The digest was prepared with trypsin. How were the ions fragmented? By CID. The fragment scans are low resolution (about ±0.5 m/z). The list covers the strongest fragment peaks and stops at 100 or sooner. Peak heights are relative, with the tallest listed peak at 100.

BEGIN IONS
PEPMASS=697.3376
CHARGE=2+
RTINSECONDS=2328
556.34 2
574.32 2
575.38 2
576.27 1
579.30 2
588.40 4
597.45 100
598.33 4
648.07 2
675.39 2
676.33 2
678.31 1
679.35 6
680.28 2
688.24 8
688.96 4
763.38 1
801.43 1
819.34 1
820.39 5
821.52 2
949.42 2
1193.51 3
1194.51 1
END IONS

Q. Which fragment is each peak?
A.
574.32,b5
575.38,y6
576.27,y6 13C
588.40,y12-18^2
597.45,y12^2
648.07,y13^2
676.33,y7
688.24,prec-18^2
819.34,b8
820.39,y9
821.52,y9 13C
949.42,y10
1193.51,y12
1194.51,y12 13C

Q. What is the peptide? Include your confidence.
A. VTPFEGSTSQGGAR
Probability correct: 99%

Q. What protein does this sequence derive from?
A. Dihydrolipoyllysine-residue succinyltransferase component of 2-oxoglutarate dehydrogenase complex, mitochondrial (A0A8W8I7C5), residues 248 to 261; number of other genes with the same peptide: 5.

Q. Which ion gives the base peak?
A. The ion y12^2 gives the peak at m/z 597.45; it corresponds to the last 12 residues (PFEGSTSQGGAR), charge 2+.

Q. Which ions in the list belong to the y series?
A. y6, y7, y9, y10, y12 and y13.

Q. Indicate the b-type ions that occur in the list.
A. b5 and b8.